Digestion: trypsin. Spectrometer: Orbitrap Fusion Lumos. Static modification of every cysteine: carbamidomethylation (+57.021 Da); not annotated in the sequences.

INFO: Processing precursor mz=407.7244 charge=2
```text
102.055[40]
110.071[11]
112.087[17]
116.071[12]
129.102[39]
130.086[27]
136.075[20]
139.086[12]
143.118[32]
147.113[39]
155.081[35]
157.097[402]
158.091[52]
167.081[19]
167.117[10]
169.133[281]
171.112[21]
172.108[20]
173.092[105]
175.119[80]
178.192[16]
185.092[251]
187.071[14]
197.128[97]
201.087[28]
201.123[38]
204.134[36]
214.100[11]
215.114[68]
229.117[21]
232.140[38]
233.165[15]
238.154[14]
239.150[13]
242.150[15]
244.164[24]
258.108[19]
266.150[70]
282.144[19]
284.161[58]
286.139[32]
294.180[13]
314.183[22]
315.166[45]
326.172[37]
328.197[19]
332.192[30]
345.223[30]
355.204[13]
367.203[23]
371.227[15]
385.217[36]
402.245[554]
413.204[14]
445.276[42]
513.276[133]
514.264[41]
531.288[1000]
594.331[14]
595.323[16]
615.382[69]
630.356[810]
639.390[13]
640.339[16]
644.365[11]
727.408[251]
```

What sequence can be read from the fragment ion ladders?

The precursor at m/z 407.7244, charge 2+, has a neutral mass of 813.434 Da.

Beginning at water plus a proton (19.018), read the y ions from the C-terminus:
y1 175.119: +156.101 = R
y2 232.140: +57.021 = G
y3 345.223: +113.083 = L/I
y4 402.245: +57.022 = G
y5 531.288: +129.043 = E
y6 630.356: +99.068 = V
y7 727.408: +97.052 = P
Gap from the last y ion to MH+: 87.03 = S

We read the b series from the N-terminus, starting from a proton (1.007):
b2 185.092: +184.085 = a gap consistent with P + S
b3 284.161: +99.069 = V
b4 413.204: +129.043 = E

Matched peptide: SPVEGLGR. Calculated mass: 813.434 Da. Caveat: nothing in these steps tells L from I.

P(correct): 99%
Peak labels: 175.12: y1 +R, 232.14: y2 +G, 345.22: y3 +L, 402.25: y4 +G, 531.29: y5 +E, 266.15: y5²⁺, 630.36: y6 +V, 727.41: y7 +P, 185.09: b2 +SP, 284.16: b3 +V, 413.20: b4 +E, 158.09: y1-NH3, 215.11: y2-NH3, 328.20: y3-NH3, 385.22: y4-NH3, 513.28: y5-H2O, 514.26: y5-NH3, 355.20: y7-H2O²⁺, 167.08: b2-H2O, 157.10: a2, 143.12: int(GL-CO), 169.13: int(PV-CO), 171.11: int(GL), 187.07: int(EG), 197.13: int(PV), 201.12: int(VE-CO), 229.12: int(VE), 286.14: int(VEG), 326.17: int(PVE), 102.06: E immonium, 112.09: R-NH3 immonium